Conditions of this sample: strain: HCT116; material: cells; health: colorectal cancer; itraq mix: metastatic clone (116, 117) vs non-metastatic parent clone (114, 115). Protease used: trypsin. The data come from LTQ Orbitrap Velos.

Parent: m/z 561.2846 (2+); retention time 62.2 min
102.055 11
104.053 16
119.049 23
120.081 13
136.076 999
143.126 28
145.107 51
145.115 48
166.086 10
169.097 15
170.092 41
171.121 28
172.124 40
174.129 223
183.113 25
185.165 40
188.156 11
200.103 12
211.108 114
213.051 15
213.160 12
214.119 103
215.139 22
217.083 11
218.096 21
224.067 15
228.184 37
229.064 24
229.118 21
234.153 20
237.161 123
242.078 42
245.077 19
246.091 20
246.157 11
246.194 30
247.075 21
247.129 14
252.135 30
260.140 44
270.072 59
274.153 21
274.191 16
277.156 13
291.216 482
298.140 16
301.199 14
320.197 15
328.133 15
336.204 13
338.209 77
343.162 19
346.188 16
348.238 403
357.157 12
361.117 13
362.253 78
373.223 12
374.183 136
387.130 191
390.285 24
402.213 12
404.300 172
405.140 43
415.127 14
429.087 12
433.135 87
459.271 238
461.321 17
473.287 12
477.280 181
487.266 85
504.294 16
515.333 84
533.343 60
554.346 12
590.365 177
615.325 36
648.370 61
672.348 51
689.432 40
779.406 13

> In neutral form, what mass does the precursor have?
From (m/z − 1.00728) × 2 we get 1120.555 Da.

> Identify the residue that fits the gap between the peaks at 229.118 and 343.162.
The gap equals 114.044 and corresponds to asparagine (N), which has a residue mass of 114.043.

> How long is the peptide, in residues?
8 residues long.

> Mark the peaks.
291.216  y1 +K[iTRAQ4plex]
404.300  y2 +L
533.343  y3 +E
648.370  y4 +D
779.406  y5 +M
229.118  b2 +[Acetyl]-SV
343.162  b3 +N
274.191  y1-NH3
515.333  y3-H2O
211.108  b2-H2O
102.055  a1
104.053  imm M

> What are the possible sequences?
[Acetyl]-SVNMDELK[iTRAQ4plex] - 99%